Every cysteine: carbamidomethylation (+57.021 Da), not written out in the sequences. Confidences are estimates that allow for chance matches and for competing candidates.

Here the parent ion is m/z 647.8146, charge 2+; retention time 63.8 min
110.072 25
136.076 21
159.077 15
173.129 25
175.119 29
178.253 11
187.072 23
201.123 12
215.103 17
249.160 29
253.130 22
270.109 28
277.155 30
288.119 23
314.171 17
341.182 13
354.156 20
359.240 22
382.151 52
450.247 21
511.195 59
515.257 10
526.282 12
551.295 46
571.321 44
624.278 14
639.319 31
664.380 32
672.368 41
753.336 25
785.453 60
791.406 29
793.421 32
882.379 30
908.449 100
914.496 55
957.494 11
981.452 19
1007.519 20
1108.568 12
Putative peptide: GETVDEITGFAR
P(correct): 0.90
Modified residues: none; Molecular formula: C55H87N15O21; Calculated mass: 1293.6201 Da; Explained intensity: 33%; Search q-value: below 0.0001; From protein: Anthranilate phosphoribosyltransferase (trpD, A0A1D7XAZ0); Protein positions: 48-59; Taxon: Neomoorella thermoacetica; Stretches of unproven order: G1-E2, G9-A11
Fragment matches:
- 175.119: y1
- 450.247: y4
- 551.295: y5
- 664.380: y6
- 793.421: y7
- 908.449: y8
- 1007.519: y9
- 1108.568: y10
- 187.072: b2
- 288.119: b3
- 270.109: b3-18
- 159.077: a2

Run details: Species: Moorella thermoacetica ATCC 39073. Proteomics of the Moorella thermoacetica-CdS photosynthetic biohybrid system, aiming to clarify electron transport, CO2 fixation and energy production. Conditions of this sample: strain: ATCC 39073. The proteins had been digested by trypsin. MS2 spectra: HCD, acquired on Orbitrap Fusion Lumos.